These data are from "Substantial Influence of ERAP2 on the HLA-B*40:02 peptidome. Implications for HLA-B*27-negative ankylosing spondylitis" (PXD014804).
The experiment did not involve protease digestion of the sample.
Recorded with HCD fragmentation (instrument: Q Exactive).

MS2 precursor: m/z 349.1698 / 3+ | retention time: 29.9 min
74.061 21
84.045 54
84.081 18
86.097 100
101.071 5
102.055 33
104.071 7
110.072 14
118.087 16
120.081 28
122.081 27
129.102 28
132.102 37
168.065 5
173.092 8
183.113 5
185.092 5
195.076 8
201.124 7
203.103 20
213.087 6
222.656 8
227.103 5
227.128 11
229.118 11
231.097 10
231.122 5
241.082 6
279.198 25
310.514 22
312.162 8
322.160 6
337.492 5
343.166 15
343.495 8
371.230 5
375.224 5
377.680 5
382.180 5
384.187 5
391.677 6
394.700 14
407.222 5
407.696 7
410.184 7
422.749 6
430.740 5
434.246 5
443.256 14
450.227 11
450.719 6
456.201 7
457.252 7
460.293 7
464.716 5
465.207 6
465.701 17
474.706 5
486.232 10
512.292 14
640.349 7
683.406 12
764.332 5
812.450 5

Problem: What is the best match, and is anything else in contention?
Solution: QEFEKHEV
Reliability: 95%

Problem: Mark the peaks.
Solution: imm(E-H2O) 84.045, imm(K-NH3) 84.081, a1 101.071, imm(E) 102.055, imm(H) 110.072, y1 118.087, imm(F) 120.081, y2-H2O 229.118, b2-NH3 241.082, y5-H2O(2+) 312.162, p-H2O(3+) 343.166, p-NH3(3+) 343.495, y3 384.187, b6-NH3(2+) 391.677, y6(2+) 394.700, b7-NH3(2+) 456.201, b7(2+) 464.716, y4 512.292

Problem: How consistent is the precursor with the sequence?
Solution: The calculated m/z is 349.1698, so the error is -0.1 ppm.

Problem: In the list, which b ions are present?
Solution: b7.

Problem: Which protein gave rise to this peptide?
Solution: Dual specificity protein phosphatase 22 (DUSP22, Q9NRW4), residues 136 to 143.

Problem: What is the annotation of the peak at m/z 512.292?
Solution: m/z 512.292 is assigned as y4, that is, the last 4 residues (KHEV), charge 1+.